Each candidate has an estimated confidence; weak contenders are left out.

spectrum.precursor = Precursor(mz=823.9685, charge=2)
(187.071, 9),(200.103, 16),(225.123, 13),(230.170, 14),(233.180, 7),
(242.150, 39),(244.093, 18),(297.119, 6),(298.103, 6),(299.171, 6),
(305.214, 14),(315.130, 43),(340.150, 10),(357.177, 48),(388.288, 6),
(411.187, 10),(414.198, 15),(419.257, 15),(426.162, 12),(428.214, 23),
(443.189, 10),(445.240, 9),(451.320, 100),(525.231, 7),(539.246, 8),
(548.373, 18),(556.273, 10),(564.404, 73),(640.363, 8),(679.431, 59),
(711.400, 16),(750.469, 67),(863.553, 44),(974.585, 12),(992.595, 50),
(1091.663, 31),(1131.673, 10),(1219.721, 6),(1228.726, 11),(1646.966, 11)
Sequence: LQDAQVELADIK[+304.2071]
Assignment confidence: very strong
Could also be: none found
Mods: a TMTpro tag on K12 | Molecular formula: C66[13C]7H124N16[15N]2O24 | Bonds covered: 10 of 11 | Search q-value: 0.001 | Organism: Python bivittatus | Order not fixed by the main ion series: L1-Q2
Matched peaks:
(187.071, 9) int. DA,(200.103, 16) int. AQ,(225.123, 13) b2-NH3,(230.170, 14) ?,(233.180, 7) ?,
(242.150, 39) b2,(244.093, 18) int. QD,(297.119, 6) ?,(298.103, 6) ?,(299.171, 6) int. AQV,
(305.214, 14) cleaved tag,(315.130, 43) int. QDA,(340.150, 10) b3-NH3,(357.177, 48) b3,(388.288, 6) ?,
(411.187, 10) b4-NH3,(414.198, 15) int. DAQV,(419.257, 15) ?,(426.162, 12) ?,(428.214, 23) b4,
(443.189, 10) int. QDAQ,(445.240, 9) ?,(451.320, 100) y1,(525.231, 7) ?,(539.246, 8) b5-NH3,
(548.373, 18) ?,(556.273, 10) b5,(564.404, 73) y2,(640.363, 8) ?,(679.431, 59) y3,
(711.400, 16) ?,(750.469, 67) y4,(863.553, 44) y5,(974.585, 12) y6-H2O,(992.595, 50) y6,
(1091.663, 31) y7,(1131.673, 10) ?,(1219.721, 6) y8,(1228.726, 11) ?,(1646.966, 11) ?

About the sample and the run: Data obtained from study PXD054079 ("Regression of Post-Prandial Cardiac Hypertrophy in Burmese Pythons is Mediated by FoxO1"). The biological source of the sample is Python bivittatus. Experimental condition: material: heart ventricle tissue; mixed: pooled feeding timepoints (TMT multiplex). Proteins were proteolysed with trypsin. For these measurements the instrument was Q Exactive HF-X. Fragment m/z values are singly charged equivalents where a charge could be assigned, and as recorded otherwise.